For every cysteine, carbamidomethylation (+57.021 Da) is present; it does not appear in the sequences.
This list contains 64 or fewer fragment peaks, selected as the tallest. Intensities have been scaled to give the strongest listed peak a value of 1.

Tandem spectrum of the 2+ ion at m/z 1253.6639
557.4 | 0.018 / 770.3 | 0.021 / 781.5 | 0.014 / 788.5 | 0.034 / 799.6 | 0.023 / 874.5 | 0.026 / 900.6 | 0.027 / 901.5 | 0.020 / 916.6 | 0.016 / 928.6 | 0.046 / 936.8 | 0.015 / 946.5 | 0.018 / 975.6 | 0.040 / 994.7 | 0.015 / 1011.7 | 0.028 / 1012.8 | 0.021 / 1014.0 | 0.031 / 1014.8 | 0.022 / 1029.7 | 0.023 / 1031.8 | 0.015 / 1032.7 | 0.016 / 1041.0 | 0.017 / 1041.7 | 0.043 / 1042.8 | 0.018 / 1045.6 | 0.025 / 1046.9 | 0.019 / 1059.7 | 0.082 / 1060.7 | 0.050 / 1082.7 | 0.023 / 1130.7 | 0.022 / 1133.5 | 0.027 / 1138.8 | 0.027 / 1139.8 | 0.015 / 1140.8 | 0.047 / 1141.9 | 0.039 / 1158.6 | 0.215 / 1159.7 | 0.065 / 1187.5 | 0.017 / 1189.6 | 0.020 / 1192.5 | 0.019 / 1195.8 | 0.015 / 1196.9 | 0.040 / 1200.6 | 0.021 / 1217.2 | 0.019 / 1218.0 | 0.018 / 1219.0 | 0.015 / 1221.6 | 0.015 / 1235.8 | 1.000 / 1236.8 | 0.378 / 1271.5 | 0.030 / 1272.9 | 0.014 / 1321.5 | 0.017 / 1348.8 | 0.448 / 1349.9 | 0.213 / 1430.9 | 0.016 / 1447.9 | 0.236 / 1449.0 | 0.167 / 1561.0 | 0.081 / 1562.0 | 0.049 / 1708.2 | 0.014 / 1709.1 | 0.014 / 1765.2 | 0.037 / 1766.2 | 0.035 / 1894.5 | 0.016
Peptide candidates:
#1 EQLLEEGFIVLPYTSDDVVLAR [99%]
PTMs: none | Formula: C114H180N26O37 | Calculated monoisotopic mass: 2505.3003 Da | Error: +5.2 ppm | Share of listed intensity explained: 82% | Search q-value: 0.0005 | Protein match: Thiazole synthase (thiG, O31618) | Organism: Bacillus subtilis | Termini: one end was not made by the enzyme | Residues the ladder does not order: E1-E6, S15-R22
Fragment assignments: 781.5 b7-H2O; 799.6 b7; 874.5 y8; 928.6 b8-H2O; 946.5 b8; 975.6 y9; 1041.7 b9-H2O; 1059.7 b9; 1060.7 b9 13C; 1130.7 a10; 1138.8 y10; 1139.8 y10 13C; 1140.8 b10-H2O; 1141.9 b10-H2O 13C; 1158.6 b10; 1159.7 b10 13C; 1235.8 y11; 1236.8 y11 13C; 1348.8 y12; 1349.9 y12 13C; 1447.9 y13; 1449.0 y13 13C; 1561.0 y14; 1562.0 y14 13C; 1765.2 y16; 1766.2 y16 13C

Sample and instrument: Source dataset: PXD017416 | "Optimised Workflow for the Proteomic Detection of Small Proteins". The origin of the sample is Bacillus subtilis subsp. subtilis str. 168. Conditions of this sample: strain: 168 trp+; material: cells (intracellular proteins); extract: Lys-C digest; method: LTQ Orbitrap Elite, CID. Fragmentation mode: CID. Fragment masses are of low resolution, good to about 0.5 m/z.